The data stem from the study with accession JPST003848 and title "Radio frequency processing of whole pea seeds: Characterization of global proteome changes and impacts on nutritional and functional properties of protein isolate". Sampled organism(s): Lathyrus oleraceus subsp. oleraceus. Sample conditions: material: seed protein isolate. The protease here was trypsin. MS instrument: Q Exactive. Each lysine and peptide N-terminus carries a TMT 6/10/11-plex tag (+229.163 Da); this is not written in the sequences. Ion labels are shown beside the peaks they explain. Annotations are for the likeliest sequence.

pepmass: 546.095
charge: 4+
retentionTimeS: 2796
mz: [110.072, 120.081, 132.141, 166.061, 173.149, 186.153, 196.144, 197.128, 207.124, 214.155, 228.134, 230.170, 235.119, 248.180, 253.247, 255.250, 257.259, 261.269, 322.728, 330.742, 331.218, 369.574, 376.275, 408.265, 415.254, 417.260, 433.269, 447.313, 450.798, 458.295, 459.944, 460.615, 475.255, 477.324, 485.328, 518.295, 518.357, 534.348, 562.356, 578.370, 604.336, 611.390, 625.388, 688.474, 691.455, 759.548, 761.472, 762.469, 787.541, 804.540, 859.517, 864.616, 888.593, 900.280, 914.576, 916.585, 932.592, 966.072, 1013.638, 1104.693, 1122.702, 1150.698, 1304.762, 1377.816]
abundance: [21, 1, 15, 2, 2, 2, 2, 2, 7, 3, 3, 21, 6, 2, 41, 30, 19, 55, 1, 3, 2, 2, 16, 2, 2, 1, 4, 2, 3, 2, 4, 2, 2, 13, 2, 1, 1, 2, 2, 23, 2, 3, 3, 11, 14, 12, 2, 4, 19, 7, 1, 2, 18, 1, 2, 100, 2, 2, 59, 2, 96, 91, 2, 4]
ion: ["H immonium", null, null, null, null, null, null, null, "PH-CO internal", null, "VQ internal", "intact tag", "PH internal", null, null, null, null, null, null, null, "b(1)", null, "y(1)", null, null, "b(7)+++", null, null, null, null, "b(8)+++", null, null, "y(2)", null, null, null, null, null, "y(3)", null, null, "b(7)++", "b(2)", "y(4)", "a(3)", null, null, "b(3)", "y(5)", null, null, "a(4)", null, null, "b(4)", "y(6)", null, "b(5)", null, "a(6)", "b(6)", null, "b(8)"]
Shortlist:
  TKVEPHVQLLTTK 99%
Modifications: only the fixed ones
Molecular formula: C91[13C]12H176N21[15N]3O26
Matched intensity: 71%
Backbone bonds with an ion: 12 of 12
Observed mass: 2180.351 Da
Stretches of unproven order: none